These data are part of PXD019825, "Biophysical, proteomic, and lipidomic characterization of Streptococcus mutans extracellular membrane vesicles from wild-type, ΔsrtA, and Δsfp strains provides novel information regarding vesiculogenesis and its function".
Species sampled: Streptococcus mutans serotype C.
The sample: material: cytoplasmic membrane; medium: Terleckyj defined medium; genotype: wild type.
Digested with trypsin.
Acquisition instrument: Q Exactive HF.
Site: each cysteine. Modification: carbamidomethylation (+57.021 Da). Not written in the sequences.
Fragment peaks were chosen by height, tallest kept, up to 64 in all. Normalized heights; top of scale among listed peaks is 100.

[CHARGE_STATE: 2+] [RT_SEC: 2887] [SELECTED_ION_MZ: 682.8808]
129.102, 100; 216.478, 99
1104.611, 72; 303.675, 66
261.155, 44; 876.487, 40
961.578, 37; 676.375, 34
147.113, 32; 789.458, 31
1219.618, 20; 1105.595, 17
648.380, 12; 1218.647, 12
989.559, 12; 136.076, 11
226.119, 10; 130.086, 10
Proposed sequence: RLGSYVLSIDNK, 99%
Mods: none | Intensity explained: 68% | Bond coverage: 6 of 11 | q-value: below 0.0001 | Source protein: NAD kinase (nadK, Q8DU98) | Position in protein: 222-233 | Observed mass: 1363.747 Da | Residues the ladder does not order: R1-V6
Matched peaks: 129.102 (y1-H2O), 130.086 (y1-NH3), 136.076 (Y immonium), 147.113 (y1), 261.155 (y2), 648.380 (a6), 676.375 (b6), 789.458 (b7), 876.487 (b8), 961.578 (a9), 989.559 (b9), 1104.611 (b10), 1218.647 (b11)